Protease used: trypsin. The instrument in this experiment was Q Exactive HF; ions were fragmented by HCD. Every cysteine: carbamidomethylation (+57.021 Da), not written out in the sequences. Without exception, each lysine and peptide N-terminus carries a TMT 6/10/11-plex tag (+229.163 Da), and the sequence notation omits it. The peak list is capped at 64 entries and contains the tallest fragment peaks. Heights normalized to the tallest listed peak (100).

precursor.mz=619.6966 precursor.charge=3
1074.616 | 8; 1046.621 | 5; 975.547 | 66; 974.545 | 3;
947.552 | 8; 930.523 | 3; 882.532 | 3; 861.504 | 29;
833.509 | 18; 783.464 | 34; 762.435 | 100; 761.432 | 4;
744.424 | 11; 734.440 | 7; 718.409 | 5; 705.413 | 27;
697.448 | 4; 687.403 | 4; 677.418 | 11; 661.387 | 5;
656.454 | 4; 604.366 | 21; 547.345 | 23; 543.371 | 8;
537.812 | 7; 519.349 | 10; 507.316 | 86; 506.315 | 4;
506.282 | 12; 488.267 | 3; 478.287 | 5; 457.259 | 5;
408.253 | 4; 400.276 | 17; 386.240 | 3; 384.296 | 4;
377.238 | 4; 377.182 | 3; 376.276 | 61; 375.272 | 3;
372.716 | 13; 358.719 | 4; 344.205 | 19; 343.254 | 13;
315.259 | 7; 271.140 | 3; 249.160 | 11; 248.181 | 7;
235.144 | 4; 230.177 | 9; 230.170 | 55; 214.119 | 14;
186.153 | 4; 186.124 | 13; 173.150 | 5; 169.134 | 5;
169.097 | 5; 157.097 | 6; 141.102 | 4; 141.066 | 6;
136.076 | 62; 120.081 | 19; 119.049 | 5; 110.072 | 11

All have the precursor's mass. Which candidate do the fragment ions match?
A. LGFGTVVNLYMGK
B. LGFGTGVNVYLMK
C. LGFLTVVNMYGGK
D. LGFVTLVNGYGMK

It's B: LGFGTGVNVYLMK. Tally of matched b and y ions: 6 for A, 13 for B, 4 for C and 5 for D.

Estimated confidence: secure
Interpreted peaks: 376.28 -> y1 +K, 507.32 -> y2 +M, 783.46 -> y4 +YL, 882.53 -> y5 +V, 343.25 -> b1 +L, 400.28 -> b2 +G, 547.35 -> b3 +F, 604.37 -> b4 +G, 705.41 -> b5 +T, 762.44 -> b6 +G, 861.50 -> b7 +V, 975.55 -> b8 +N, 1074.62 -> b9 +V, 687.40 -> b5-H2O, 744.42 -> b6-H2O, 315.26 -> a1, 519.35 -> a3, 677.42 -> a5, 734.44 -> a6, 833.51 -> a7, 947.55 -> a8, 1046.62 -> a9, 157.10 -> internal GV, 186.12 -> internal VN-CO, 214.12 -> internal VN, 271.14 -> internal GVN, 377.18 -> internal NVY, 120.08 -> Imm-F, 136.08 -> Imm-Y, 230.17 -> whole tag